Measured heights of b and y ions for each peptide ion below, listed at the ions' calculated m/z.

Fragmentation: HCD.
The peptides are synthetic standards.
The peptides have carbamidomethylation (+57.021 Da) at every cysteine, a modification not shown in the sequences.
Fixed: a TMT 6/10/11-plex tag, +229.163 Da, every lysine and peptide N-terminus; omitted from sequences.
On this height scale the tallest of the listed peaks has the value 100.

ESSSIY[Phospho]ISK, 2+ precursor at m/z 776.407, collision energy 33
359.213 | 100 "b1+"
376.276 | 64 "y1+"
446.245 | 46 "b2+"
463.308 | 64 "y2+"
533.277 | 43 "b3+"
576.392 | 29 "y3+"
620.309 | 38 "b4+"
733.393 | 38 "b5+"
819.422 | 34 "y4+"
932.506 | 14 "y5+"
976.423 | 18 "b6+"
1019.538 | 21 "y6+"
1089.507 | 16 "b7+"
1106.570 | 14 "y7+"
1176.539 | 6 "b8+"
1193.602 | 23 "y8+"

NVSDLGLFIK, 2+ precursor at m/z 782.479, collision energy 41
344.213 | 100 "b1+"
376.276 | 77 "y1+"
443.282 | 31 "b2+"
489.360 | 32 "y2+"
530.314 | 15 "b3+"
636.428 | 27 "y3+"
645.341 | 88 "b4+"
749.512 | 7 "y4+"
758.425 | 16 "b5+"
806.534 | 14 "y5+"
815.446 | 45 "b6+"
919.618 | 12 "y6+"
928.530 | 24 "b7+"
1034.645 | 3 "y7+"
1075.599 | 11 "b8+"
1121.677 | 5 "y8+"
1188.683 | 3 "b9+"
1220.745 | 2 "y9+"

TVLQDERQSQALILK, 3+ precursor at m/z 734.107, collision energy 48
331.218 | 100 "b1+"
358.268 | 4 "y4++"
376.276 | 71 "y1+"
430.286 | 87 "b2+"
489.360 | 54 "y2+"
536.303 | 6 "b7++"
543.370 | 49 "b3+"
602.444 | 20 "y3+"
671.429 | 23 "b4+"
707.878 | 12 "b10++"
715.528 | 8 "y4+"
743.397 | 11 "b11++"
786.456 | 45 "b5+"
799.939 | 3 "b12++"
915.498 | 11 "b6+"
1414.749 | 3 "b10+"

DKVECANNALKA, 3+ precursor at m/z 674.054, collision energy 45
345.197 | 100 "b1+"
351.731 | 30 "b2++"
401.265 | 23 "b3++"
447.313 | 73 "y2+"
465.782 | 58 "y7++"
545.797 | 42 "y8++"
560.397 | 41 "y3+"
581.321 | 18 "b6++"
631.434 | 18 "y4+"
638.342 | 48 "b7++"
695.363 | 40 "b8++"
702.455 | 15 "b2+"
730.882 | 8 "b9++"
801.523 | 7 "b3+"
859.520 | 5 "y6+"
930.557 | 11 "y7+"
1090.588 | 6 "y8+"
1161.634 | 3 "b6+"
1219.630 | 2 "y9+"
1275.677 | 3 "b7+"
1389.720 | 4 "b8+"

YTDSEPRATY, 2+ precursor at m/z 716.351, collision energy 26
283.129 | 2 "y2+"
393.234 | 7 "b1+"
494.281 | 2 "b2+"
539.772 | 11 "b7++"
575.291 | 3 "b8++"
607.320 | 90 "y5+"
609.308 | 51 "b3+"
625.814 | 9 "b9++"
696.340 | 5 "b4+"
823.394 | 57 "y7+"
825.383 | 100 "b5+"
938.421 | 4 "y8+"
1039.469 | 13 "y9+"